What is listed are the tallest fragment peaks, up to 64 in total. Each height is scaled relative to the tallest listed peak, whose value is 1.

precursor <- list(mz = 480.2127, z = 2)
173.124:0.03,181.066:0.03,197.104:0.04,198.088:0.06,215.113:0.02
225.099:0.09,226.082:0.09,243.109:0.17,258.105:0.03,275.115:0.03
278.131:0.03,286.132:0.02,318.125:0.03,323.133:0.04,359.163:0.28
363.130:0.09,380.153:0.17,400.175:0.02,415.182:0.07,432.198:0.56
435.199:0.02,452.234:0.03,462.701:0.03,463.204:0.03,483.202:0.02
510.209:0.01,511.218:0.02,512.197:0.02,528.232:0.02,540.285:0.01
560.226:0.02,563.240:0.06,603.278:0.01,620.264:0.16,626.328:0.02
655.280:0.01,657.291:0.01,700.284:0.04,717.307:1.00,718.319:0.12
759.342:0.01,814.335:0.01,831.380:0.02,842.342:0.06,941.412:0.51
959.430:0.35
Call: QNPGMPC[Carbamidomethyl]R (prob. 0.99)
Modified residues: carbamidomethylation on C7 | Calculated mass: 958.4113 Da | Backbone bonds with an ion: 4 of 7 | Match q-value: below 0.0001 | Taxon: Mus musculus | Precursor neutral mass: 958.411 Da | Stretches of unproven order: Q1-N2, P6-R8
What each peak is: 717.31 y6+; 432.20 y3+; 359.16 y6++; 243.11 b2+; 380.15 b4-NH3+; 620.26 y5+; 225.10 b2-H2O+; 226.08 b2-NH3+; 415.18 y3-NH3+; 563.24 y4+; 700.28 y6-NH3+; 323.13 b3-NH3+; 318.13 y2-NH3+; 528.23 b5+; 215.11 a2+; 510.21 b5-H2O+; 814.34 y7-NH3+

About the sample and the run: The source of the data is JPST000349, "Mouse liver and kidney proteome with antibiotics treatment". The sample was obtained from Mus musculus. Experimental condition: material: kidney. Digestion was done with trypsin. The measurements were made on TripleTOF 5600.